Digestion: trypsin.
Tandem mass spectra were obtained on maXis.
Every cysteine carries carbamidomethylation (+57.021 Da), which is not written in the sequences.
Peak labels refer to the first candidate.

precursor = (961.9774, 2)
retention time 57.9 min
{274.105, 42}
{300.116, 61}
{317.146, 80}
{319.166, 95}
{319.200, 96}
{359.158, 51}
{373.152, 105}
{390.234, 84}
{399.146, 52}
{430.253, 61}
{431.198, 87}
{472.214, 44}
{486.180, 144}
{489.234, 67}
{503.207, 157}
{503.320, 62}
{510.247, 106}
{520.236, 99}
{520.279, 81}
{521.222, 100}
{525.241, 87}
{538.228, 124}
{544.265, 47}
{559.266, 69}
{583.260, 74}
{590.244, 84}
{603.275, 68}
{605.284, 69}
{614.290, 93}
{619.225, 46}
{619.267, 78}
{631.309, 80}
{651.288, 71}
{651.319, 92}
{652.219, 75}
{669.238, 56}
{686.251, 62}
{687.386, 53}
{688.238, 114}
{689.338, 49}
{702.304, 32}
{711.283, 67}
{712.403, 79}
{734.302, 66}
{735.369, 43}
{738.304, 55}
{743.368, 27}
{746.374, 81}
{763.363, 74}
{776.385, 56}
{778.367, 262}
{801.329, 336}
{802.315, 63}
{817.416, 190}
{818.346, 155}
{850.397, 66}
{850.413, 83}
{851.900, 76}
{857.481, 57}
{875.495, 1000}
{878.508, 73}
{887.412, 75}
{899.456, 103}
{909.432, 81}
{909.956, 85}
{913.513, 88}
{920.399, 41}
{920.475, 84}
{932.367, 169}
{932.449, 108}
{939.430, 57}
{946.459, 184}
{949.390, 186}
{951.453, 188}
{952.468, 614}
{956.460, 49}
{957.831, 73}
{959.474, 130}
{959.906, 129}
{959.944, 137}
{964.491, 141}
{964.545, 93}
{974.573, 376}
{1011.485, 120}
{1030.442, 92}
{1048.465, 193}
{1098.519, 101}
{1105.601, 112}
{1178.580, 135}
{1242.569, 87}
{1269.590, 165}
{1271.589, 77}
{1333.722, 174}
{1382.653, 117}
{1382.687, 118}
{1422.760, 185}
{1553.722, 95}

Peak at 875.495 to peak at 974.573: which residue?
The gap equals 99.078 and corresponds to valine (V), which has a residue mass of 99.068.

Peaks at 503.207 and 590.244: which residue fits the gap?
The match is serine (S): gap 87.037, residue mass 87.032.

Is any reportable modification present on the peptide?
No reportable modification.

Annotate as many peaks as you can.
319.200,y(3)
390.234,y(4)
503.320,y(5)
875.495,y(8)
974.573,y(9)
1105.601,y(10)
1333.722,y(12)
317.146,b(3)
503.207,b(5)
590.244,b(6)
818.346,b(8)
949.390,b(9)
1048.465,b(10)
857.481,y(8)-H2O
300.116,b(3)-NH3
486.180,b(5)-NH3
688.238,b(7)-NH3
801.329,b(8)-NH3
932.367,b(9)-NH3
1030.442,b(10)-H2O
274.105,int GES

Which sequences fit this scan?
QSTGESDLMVPFQLAATK
ID confidence: high
Not ruled out: none